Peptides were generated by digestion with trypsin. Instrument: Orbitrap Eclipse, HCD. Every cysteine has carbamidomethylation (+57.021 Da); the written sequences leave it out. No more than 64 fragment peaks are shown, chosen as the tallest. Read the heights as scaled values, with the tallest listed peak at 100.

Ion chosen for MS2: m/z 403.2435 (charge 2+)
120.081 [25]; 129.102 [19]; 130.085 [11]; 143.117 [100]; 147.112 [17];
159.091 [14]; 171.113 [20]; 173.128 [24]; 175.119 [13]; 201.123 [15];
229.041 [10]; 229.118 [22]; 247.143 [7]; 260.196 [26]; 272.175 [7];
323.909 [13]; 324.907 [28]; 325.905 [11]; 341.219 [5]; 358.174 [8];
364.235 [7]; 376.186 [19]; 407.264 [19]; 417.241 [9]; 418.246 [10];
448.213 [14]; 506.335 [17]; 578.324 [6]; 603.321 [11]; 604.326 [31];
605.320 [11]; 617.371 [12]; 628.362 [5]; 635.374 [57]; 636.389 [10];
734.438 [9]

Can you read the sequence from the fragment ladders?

The precursor, m/z 403.2435 with charge state 2+, has neutral mass 804.472 Da.

y series read C-terminus first; origin at water plus a proton (19.018):
y1 147.112: +128.094 = K
y2 260.196: +113.084 = L/I
y3 407.264: +147.068 = F
y4 506.335: +99.071 = V
y5 635.374: +129.039 = E
y6 734.438: +99.064 = V
Taking the last y ion from MH+ leaves 71.04 = A

The assignment is AVEVFLK, and calculation gives its mass as 804.475 Da. The masses do not tell L from I, so that choice is not read from the ladders.

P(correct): 99%
What each peak is: y1 (147.112), y2 (260.196), y3 (407.264), y4 (506.335), y5 (635.374), y6 (734.438), b2 (171.113), y1-H2O (129.102), y1-NH3 (130.085), y5-H2O (617.371), a2 (143.117), VE-CO internal (201.123), VE internal (229.118), VF internal (247.143), EVF-H2O internal (358.174), EVF internal (376.186), F immonium (120.081)